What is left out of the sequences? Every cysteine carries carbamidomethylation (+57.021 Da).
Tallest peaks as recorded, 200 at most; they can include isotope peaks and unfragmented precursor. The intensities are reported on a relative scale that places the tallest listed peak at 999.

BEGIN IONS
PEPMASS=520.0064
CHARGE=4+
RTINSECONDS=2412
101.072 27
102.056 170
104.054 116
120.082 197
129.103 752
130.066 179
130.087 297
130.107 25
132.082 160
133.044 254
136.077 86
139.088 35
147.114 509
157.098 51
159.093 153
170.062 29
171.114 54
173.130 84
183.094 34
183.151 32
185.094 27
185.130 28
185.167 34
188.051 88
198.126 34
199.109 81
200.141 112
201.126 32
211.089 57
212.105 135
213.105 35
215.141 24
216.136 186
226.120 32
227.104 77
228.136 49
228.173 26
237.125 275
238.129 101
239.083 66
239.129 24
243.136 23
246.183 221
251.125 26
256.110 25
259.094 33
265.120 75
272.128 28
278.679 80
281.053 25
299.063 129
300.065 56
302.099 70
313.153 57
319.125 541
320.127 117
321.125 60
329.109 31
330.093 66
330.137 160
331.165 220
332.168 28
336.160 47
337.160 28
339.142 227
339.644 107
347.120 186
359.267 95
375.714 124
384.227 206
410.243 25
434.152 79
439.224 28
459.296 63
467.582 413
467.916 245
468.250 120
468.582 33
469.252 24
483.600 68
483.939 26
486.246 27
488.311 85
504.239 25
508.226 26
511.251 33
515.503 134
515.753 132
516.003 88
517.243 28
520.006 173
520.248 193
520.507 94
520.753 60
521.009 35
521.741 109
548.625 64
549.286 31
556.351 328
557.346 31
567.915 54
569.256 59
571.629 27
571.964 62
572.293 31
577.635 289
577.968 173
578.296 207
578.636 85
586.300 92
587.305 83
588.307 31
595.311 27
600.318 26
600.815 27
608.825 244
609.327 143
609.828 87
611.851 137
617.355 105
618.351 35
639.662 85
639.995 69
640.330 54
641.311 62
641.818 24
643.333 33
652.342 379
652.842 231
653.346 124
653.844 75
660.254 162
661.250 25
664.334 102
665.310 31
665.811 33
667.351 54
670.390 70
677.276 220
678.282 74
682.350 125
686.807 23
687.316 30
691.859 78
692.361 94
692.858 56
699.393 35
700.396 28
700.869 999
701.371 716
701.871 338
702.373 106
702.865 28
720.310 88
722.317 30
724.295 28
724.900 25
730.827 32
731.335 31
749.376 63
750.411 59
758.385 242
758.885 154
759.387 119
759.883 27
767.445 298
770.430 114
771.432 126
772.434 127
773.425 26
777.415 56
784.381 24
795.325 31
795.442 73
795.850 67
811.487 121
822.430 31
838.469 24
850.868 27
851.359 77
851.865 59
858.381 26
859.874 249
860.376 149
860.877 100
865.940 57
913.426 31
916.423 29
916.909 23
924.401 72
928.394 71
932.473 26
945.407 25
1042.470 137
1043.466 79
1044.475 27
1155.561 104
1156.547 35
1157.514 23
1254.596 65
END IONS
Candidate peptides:
1. CWSKDPSQRPSMEEIVK (99%)
Modifications: only the fixed ones
Calculated monoisotopic mass: 2075.9768 Da
Error: +9.4 ppm
Share of listed intensity explained: 61%
Cleavages seen: 13 of 16
Protein match: Mitogen-activated protein kinase kinase kinase 7 (MAP3K7, O43318)
Location: 266-282
Taxon: Homo sapiens
Measured neutral mass: 2075.996 Da
Fragment annotation: 147.11 = y(1), 246.18 = y(2), 359.27 = y(3), 488.31 = y(4), 617.36 = y(5), 608.83 = y(10)^2+, 652.34 = y(11)^2+, 700.87 = y(12)^2+, 467.58 = y(12)^3+, 758.39 = y(13)^2+, 822.43 = y(14)^2+, 548.63 = y(14)^3+, 865.94 = y(15)^2+, 577.64 = y(15)^3+, 639.66 = y(16)^3+, 347.12 = b(2), 434.15 = b(3), 677.28 = b(5), 339.14 = b(5)^2+, 665.31 = b(11)^2+, 730.83 = b(12)^2+, 859.87 = b(14)^2+, 916.42 = b(15)^2+, 129.10 = y(1)-H2O, 130.09 = y(1)-NH3, 228.17 = y(2)-H2O, 643.33 = y(11)-H2O^2+, 691.86 = y(12)-H2O^2+, 692.36 = y(12)-NH3^2+, 749.38 = y(13)-H2O^2+, 329.11 = b(2)-H2O, 660.25 = b(5)-NH3, 330.14 = b(5)-H2O^2+, 722.32 = b(12)-NH3^2+, 850.87 = b(14)-H2O^2+, 851.36 = b(14)-NH3^2+, 133.04 = a(1), 319.13 = a(2), 515.50 = p-H2O^4+, 515.75 = p-NH3^4+, 520.01 = p^4+, 157.10 = int(PS-CO), 185.09 = int(PS), 198.13 = int(SK-H2O), 215.14 = int(EI-CO), 216.14 = int(SK), 243.14 = int(EI), 259.09 = int(EE), 313.15 = int(PSQ), 331.17 = int(SKD), 469.25 = int(PSQR), 517.24 = int(WSKD), 653.35 = int(PSQRPS), 101.07 = Imm-Q, 102.06 = Imm-E, 104.05 = Imm-M, 159.09 = Imm-W, 130.11 = y(1)-H2O isotope, 320.13 = a(2) isotope, 332.17 = int(SKD) isotope, 339.64 = b(5)^2+ isotope, 467.92 = y(12)^3+ isotope, 468.25 = y(12)^3+ 2nd isotope, 468.58 = y(12)^3+ 3rd isotope, 516.00 = p-NH3^4+ isotope, 577.97 = y(15)^3+ isotope, 609.33 = y(10)^2+ isotope, 609.83 = y(10)^2+ 2nd isotope, 640.00 = y(16)^3+ isotope, 640.33 = y(16)^3+ 2nd isotope, 652.84 = y(11)^2+ isotope, 665.81 = b(11)^2+ isotope, 678.28 = b(5) isotope, 692.86 = y(12)-NH3^2+ isotope, 701.37 = y(12)^2+ isotope, 701.87 = y(12)^2+ 2nd isotope, 702.37 = y(12)^2+ 3rd isotope, 731.34 = b(12)^2+ isotope, 758.89 = y(13)^2+ isotope, 759.39 = y(13)^2+ 2nd isotope, 759.88 = y(13)^2+ 3rd isotope, 851.87 = b(14)-NH3^2+ isotope, 860.38 = b(14)^2+ isotope, 860.88 = b(14)^2+ 2nd isotope

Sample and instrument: The sample analysed here came from Homo sapiens. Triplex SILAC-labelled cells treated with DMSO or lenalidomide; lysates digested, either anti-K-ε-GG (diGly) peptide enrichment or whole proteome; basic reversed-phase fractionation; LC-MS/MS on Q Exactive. Conditions of this sample: extract: whole proteome; method: triplex SILAC (light/medium/heavy), basic reversed-phase fractionation, Q Exactive; silac mix: light lenalidomide 1 uM, medium lenalidomide 10 uM, heavy DMSO; fraction: 01. Digestion enzyme: trypsin. The fragmentation method was HCD.